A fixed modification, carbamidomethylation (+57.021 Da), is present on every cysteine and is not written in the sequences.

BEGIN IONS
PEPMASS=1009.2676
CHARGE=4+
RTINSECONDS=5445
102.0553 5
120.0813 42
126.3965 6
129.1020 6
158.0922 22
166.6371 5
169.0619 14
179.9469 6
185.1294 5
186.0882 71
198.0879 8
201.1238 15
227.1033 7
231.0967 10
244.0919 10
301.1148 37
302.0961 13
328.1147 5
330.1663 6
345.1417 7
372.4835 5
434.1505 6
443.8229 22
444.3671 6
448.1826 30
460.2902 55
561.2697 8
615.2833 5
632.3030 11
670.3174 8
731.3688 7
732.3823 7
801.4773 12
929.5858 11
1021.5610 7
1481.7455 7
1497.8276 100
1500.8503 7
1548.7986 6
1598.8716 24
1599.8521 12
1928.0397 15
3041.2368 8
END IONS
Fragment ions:
| m/z | ion |
|---|---|
| 102.0553 | immonium E |
| 120.0813 | immonium F |
| 158.0922 | a2 |
| 169.0619 | b2-NH3 |
| 185.1294 | internal-IA |
| 186.0882 | b2 |
| 201.1238 | internal-VT |
| 227.1033 | internal-PE |
| 231.0967 | internal-TE |
| 244.0919 | internal-NE |
| 301.1148 | b3 |
| 302.0961 | internal-GED |
| 330.1663 | internal-TEV |
| 345.1417 | internal-TNE |
| 448.1826 | b4 |
| 460.2902 | y4 |
| 561.2697 | b5 |
| 615.2833 | b6-NH3 |
| 632.3030 | b6 |
| 731.3688 | b7 |
| 801.4773 | y7 |
| 929.5858 | y8 |
| 1497.8276 | y13 |
| 1598.8716 | y14 |
| 1928.0397 | y17 |
Candidate: NADFIAVGEDIANTAFTNELTEVTPELNDKILDLATR
Assignment confidence: 0.90
Other candidates: n/a
Modified residues: none
Precursor mass error: +6.1 ppm
Backbone bonds with an ion: 12 of 36

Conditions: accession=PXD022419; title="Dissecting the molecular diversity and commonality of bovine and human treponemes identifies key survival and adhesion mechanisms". Recorded for this sample: material: cell pellet. Cleavage enzyme: trypsin. Measurements were performed with Q Exactive as the instrument.